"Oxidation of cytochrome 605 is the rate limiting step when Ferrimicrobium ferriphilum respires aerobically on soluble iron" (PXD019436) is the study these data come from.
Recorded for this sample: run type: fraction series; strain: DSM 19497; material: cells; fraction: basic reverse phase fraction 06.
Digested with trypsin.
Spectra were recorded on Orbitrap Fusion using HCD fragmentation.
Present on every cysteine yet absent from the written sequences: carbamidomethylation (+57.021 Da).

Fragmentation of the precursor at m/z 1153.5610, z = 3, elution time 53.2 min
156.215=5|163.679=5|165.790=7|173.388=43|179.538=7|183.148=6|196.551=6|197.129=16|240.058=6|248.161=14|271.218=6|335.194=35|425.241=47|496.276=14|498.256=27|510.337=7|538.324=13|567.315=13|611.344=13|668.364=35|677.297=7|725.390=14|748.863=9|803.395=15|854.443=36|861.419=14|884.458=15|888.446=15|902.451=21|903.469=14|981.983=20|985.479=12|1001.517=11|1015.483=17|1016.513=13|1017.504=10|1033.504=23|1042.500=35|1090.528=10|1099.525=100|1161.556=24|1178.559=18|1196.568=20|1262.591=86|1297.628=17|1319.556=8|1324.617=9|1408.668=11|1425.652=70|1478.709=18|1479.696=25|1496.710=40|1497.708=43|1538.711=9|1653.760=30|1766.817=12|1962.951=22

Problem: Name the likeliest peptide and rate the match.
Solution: ATYPLQEVMYTQAPVIDLYYGGMWGLYSTK - very high

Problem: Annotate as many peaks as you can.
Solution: [(197.129, "PV internal"), (248.161, "y2"), (335.194, "y3"), (425.241, "PVID internal"), (498.256, "y4"), (538.324, "PVIDL internal"), (567.315, "PLQEV internal"), (611.344, "y5"), (668.364, "y6"), (803.395, "b7"), (854.443, "y7"), (884.458, "b8-H2O"), (902.451, "b8"), (981.983, "y17++"), (985.479, "y8"), (1015.483, "b9-H2O"), (1017.504, "y18++"), (1033.504, "b9"), (1042.500, "y9"), (1099.525, "y10"), (1178.559, "b10-H2O"), (1196.568, "b10"), (1262.591, "y11"), (1297.628, "b11"), (1408.668, "b12-NH3"), (1425.652, "b12"), (1478.709, "b13-H2O"), (1479.696, "b13-NH3"), (1496.710, "b13"), (1497.708, "b13 M+1"), (1538.711, "y13"), (1653.760, "y14"), (1962.951, "y17")]

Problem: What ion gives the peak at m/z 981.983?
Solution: Peak m/z 981.983 -> y17++: the last 17 residues (PVIDLYYGGMWGLYSTK), charge 2+.

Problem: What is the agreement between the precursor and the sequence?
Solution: theoretical_mz=1153.5611; error=-0.1 ppm.

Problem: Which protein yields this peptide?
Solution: Oligopeptide-binding protein AppA (appA2, A0A0D8FSY8), residues 503 to 532.

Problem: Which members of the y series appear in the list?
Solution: y2, y3, y4, y5, y6, y7, y8, y9, y10, y11, y13, y14, y17 and y18.